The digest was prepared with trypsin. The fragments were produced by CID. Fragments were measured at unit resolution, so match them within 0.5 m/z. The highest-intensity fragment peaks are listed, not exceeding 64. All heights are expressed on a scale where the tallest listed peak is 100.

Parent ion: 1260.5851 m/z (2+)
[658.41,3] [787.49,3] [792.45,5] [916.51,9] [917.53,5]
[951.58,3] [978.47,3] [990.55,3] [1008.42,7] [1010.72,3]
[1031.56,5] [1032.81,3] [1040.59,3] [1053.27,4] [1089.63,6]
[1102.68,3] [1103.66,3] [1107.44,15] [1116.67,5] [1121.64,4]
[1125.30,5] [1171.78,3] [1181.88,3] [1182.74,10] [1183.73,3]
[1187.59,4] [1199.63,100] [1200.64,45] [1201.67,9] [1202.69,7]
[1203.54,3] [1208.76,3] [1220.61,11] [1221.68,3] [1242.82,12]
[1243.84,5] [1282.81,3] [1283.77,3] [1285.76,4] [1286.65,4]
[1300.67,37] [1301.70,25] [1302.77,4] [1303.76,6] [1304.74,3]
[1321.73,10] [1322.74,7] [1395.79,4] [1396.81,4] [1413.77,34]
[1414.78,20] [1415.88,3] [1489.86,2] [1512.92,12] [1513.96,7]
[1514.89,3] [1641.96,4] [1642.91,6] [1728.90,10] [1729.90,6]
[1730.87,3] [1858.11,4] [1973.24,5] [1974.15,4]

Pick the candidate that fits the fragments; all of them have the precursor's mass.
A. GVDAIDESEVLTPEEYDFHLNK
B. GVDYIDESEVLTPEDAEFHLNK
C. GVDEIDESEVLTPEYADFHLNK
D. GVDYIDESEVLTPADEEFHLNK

D
How many b and y ions does each candidate match? 8 for A, 19 for B, 5 for C and 22 for D.

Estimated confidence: 0.99
Explained peaks:
- y5, 658.41
- y6, 787.49
- b7, 792.45
- y7, 916.51
- y7+i, 917.53
- b9-H2O, 990.55
- b9, 1008.42
- y8, 1031.56
- b10-H2O, 1089.63
- y9, 1102.68
- b10, 1107.44
- y20^2, 1182.74
- y10, 1199.63
- y10+i, 1200.64
- b11, 1220.61
- b11+i, 1221.68
- y11, 1300.67
- y11+i, 1301.70
- b12-H2O, 1303.76
- b12-H2O+i, 1304.74
- b12, 1321.73
- b12+i, 1322.74
- y12-H2O, 1395.79
- y12-NH3, 1396.81
- y12, 1413.77
- y12+i, 1414.78
- b14, 1489.86
- y13, 1512.92
- y13+i, 1513.96
- y14, 1641.96
- y15, 1728.90
- y15+i, 1729.90